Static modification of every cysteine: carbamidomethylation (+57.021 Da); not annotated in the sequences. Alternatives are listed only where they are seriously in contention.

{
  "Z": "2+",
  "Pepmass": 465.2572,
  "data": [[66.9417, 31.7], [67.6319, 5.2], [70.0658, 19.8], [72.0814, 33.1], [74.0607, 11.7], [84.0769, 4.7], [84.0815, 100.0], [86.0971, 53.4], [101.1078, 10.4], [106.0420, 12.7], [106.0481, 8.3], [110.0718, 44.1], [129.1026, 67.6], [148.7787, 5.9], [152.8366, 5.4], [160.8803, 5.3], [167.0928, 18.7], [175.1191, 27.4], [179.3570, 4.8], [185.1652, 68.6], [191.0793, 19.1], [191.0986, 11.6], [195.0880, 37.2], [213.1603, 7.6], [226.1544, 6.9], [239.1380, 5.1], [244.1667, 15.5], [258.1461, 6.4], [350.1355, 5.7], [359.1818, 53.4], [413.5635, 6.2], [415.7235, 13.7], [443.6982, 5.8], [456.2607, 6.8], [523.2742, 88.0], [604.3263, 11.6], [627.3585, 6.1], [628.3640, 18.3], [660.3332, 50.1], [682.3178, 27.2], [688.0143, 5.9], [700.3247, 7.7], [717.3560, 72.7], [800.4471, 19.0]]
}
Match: VIGHGPGHR (near certain, 98%)
Modified residues: none
Precursor error: +0.8 ppm
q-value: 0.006
Protein's organism: Streptomyces rimosus
Measured neutral mass: 928.500 Da
Assigned peaks: 70.0658 (Imm-P) | 72.0814 (Imm-V) | 86.0971 (Imm-L/I) | 110.0718 (Imm-H) | 167.0928 (internal GH-CO) | 175.1191 (y1) | 185.1652 (a2) | 195.0880 (internal GH) | 213.1603 (b2) | 359.1818 (y7 2+) | 415.7235 (y8 2+) | 523.2742 (y5) | 660.3332 (y6) | 700.3247 (y7-NH3) | 717.3560 (y7)

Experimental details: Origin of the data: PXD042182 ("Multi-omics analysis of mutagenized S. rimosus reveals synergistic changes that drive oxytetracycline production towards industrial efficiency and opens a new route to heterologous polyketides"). The sample derives from Streptomyces rimosus subsp. rimosus. Experimental condition: material: cells. Protein digestion was performed with trypsin. Instrument | Q Exactive HF. Where isotope peaks gave a fragment's charge, it was converted to its singly charged m/z.